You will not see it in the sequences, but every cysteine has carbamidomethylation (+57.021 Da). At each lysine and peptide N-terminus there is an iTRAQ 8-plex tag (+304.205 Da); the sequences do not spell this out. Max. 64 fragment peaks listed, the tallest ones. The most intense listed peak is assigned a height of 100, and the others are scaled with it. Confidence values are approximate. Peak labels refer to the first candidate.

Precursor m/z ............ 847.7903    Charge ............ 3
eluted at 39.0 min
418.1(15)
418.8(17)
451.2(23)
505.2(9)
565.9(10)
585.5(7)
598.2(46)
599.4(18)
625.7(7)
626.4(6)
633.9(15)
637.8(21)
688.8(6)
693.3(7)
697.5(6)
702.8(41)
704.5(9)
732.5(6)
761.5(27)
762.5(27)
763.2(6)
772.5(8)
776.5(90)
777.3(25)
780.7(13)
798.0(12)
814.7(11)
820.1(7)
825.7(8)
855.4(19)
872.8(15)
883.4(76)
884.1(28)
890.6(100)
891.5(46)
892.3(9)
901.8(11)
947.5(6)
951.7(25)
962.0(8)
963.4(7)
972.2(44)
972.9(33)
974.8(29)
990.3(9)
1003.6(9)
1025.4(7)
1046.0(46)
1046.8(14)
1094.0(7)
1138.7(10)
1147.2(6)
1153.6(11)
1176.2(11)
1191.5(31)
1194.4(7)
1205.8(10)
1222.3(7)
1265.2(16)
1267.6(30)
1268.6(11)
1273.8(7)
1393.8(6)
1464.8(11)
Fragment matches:
y(4) or b(10)^2+	776.5
b(12)^2+	883.4
b(15)^2+	1046.0
y(14)-18^2+	972.2
b(9)^2+ or y(9)^2+	702.8
b(8)	1267.6
y(1)	451.2
y(8)^2+	637.8
b(8) 13C	1268.6
b(7)	1138.7
y(6)	990.3
b(11)^2+	825.7
b(6)	1025.4
y(9)-18^2+	693.3
Suggested sequence: EFLMAEIEHFVDPLDK
ID confidence: secure, 99%
Modified residues: only the fixed ones | Precursor mass error: +1.7 ppm | Bond coverage: 7 of 15 | Source protein: Glycine--tRNA ligase 1, mitochondrial (GRS1, P38088) | Taxon: Saccharomyces cerevisiae | Measured neutral mass: 2540.349 Da | Order not fixed by the main ion series: E1-E6, H9-F10, P13-D15

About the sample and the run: The sample under study is from Saccharomyces cerevisiae. Yeast digests labelled with TMTpro following the SL-TMT protocol; analysed on Orbitrap Fusion/Fusion Lumos by real-time search SPS-MS3 or high-resolution MS2. The protease used was trypsin. Fragmentation was done with CID. Expect fragment mass errors of up to 0.5 m/z.